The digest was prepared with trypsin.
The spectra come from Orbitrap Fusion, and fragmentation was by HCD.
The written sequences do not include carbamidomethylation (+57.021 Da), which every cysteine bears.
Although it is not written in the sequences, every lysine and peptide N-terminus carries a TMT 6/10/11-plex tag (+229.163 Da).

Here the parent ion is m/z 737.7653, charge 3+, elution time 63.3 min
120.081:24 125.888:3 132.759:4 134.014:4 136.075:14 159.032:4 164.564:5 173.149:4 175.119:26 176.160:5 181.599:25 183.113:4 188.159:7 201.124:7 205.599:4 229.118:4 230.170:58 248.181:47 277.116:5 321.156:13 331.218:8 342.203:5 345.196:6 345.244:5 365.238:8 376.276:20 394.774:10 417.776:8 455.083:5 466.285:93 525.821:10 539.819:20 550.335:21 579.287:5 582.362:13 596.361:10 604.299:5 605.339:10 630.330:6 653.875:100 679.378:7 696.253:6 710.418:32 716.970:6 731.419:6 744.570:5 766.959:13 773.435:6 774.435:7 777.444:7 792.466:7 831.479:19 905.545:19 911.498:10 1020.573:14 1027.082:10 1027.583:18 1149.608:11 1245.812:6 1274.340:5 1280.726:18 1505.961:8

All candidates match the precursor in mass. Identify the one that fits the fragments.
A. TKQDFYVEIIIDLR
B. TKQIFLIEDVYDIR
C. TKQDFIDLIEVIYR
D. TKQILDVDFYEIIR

C, namely TKQDFIDLIEVIYR. Matches (b and y ions) = 5 for A, 2 for B, 15 for C and 2 for D.

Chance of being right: 99%
Fragment annotation:
653.875  b7++
466.285  b4++
230.170  whole tag
710.418  b8++
175.119  y1
120.081  imm(F)
550.335  y4
539.819  b5++
831.479  b10++
905.545  y7
1280.726  y10
1020.573  y8
136.075  imm(Y)
766.959  b9++
321.156  y2-NH3
596.361  b6++
331.218  b1
792.466  y6
201.124  internal-ID-CO
679.378  y5
342.203  internal-IDL
229.118  internal-ID